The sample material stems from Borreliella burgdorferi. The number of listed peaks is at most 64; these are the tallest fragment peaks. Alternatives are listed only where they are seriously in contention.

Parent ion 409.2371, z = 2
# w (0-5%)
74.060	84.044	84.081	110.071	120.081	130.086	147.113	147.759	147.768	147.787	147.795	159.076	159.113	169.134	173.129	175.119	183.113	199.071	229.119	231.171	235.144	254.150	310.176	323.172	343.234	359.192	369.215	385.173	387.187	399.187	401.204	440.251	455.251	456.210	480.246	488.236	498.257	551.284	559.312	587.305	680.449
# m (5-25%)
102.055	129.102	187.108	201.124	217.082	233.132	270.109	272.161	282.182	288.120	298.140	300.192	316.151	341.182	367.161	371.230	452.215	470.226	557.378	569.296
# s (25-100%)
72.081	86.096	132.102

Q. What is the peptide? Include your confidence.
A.
#1 LN[+0.9840]SASIVL (high)

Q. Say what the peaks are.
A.
86.096  immonium L/I
132.102  y1
72.081  immonium V
282.182  internal SIV-H2O
272.161  internal ASI
316.151  b3
201.124  a2
300.192  internal SIV
569.296  b6-H2O
371.230  internal ASIV
298.140  b3-H2O
231.171  y2
254.150  internal ASI-H2O
387.187  b4
359.192  a4
229.119  b2
159.076  internal SA
587.305  b6
456.210  b5-H2O
559.312  a6

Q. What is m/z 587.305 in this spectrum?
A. m/z 587.305, ion b6, the first 6 residues (LNSASI), charge 1+.

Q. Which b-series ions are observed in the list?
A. b2, b3, b4 and b6.

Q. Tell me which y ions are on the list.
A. y1 and y2.